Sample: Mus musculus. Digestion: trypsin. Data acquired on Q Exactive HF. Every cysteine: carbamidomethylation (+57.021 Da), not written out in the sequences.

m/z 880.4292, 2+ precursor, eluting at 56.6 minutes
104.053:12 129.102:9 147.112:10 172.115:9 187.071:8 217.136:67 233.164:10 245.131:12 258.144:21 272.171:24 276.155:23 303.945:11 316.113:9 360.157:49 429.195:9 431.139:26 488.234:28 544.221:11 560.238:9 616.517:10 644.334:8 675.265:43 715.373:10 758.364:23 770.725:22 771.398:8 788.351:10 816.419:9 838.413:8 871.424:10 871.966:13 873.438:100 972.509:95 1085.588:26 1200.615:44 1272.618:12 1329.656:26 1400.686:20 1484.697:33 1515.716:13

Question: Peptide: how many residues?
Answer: Its length is 16 residues.

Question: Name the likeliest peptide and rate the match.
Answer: MLDAEDIVGTARPDEK
Probability correct: 99%

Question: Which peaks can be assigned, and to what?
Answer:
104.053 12 imm(M)
129.102 9 y1-H2O
147.112 10 y1
172.115 9 unknown
187.071 8 internal-DA
217.136 67 a2
233.164 10 unknown
245.131 12 b2
258.144 21 y2-H2O
272.171 24 unknown
276.155 23 y2
303.945 11 unknown
316.113 9 internal-DAE
360.157 49 b3
429.195 9 internal-LDAE
431.139 26 internal-DAED
488.234 28 y4
544.221 11 unknown
560.238 9 b5
616.517 10 unknown
644.334 8 y5
675.265 43 b6
715.373 10 y6
758.364 23 y14²⁺
770.725 22 unknown
771.398 8 unknown
788.351 10 b7
816.419 9 y7
838.413 8 unknown
871.424 10 parent-H2O²⁺
871.966 13 unknown
873.438 100 y8
972.509 95 y9
1085.588 26 y10
1200.615 44 y11
1272.618 12 b12
1329.656 26 y12
1400.686 20 y13
1484.697 33 b14
1515.716 13 y14

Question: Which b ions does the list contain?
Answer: b2, b3, b5, b6, b7, b12 and b14.

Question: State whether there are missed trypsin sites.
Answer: It has none.

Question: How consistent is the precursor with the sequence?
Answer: The theoretical m/z is 880.4302, which gives an error of -1.1 ppm.